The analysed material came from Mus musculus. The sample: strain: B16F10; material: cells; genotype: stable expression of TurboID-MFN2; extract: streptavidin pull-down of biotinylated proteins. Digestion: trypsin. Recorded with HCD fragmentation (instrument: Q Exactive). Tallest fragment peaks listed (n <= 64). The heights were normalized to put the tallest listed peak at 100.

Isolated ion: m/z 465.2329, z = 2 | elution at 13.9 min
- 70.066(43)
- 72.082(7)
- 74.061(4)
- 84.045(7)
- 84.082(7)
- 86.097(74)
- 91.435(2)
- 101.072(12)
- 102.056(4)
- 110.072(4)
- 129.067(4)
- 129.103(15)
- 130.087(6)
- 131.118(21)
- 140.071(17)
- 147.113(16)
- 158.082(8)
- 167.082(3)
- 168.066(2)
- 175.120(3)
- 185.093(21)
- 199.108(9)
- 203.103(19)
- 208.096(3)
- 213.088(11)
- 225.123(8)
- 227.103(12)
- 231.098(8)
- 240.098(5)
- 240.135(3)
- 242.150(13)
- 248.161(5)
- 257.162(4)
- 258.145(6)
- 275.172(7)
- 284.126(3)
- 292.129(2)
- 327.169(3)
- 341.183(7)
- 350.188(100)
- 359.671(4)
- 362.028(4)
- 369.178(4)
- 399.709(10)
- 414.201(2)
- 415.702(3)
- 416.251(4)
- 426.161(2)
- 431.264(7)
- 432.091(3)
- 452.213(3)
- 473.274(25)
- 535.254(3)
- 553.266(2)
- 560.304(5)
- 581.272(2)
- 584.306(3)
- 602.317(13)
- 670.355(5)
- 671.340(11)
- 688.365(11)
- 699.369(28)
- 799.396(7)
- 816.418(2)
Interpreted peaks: 147.113 y1 +K | 248.161 y2 +T | 416.251 y4 +PA | 473.274 y5 +G | 602.317 y6 +E | 699.369 y7 +P | 350.188 y7(2+) | 231.098 b2 +ET | 129.103 y1-18 | 130.087 y1-17 | 584.306 y6-18 | 341.183 y7-18(2+) | 213.088 b2-18 | 102.056 a1 | 203.103 a2 | 199.108 int(TP) | 227.103 int(PE) | 284.126 int(PEG) | 327.169 int(GPAT) | 452.213 int(PEGPA) | 553.266 int(PEGPAT) | 70.066 immonium P | 74.061 immonium T | 84.045 immonium E-18 | 84.082 immonium K-17
Putative peptide: ETPEGPATK
Confidence: confident
Mods: none
Formula: C39H64N10O16
Calculated mass: 928.4502 Da
Error: +1.2 ppm
Share of listed intensity explained: 53%
Cleavages seen: 6 of 8
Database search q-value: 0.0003
Source protein: Mitochondrial antiviral-signaling protein (Mavs, Q8VCF0)
Location: 363-371
Another precursor seems to contribute: LQQEGVQK/2 at m/z 465.26, with 242.150 b2 | 275.172 y2 | 431.264 y4 | 560.304 y5 | 688.365 y6 | 816.418 y7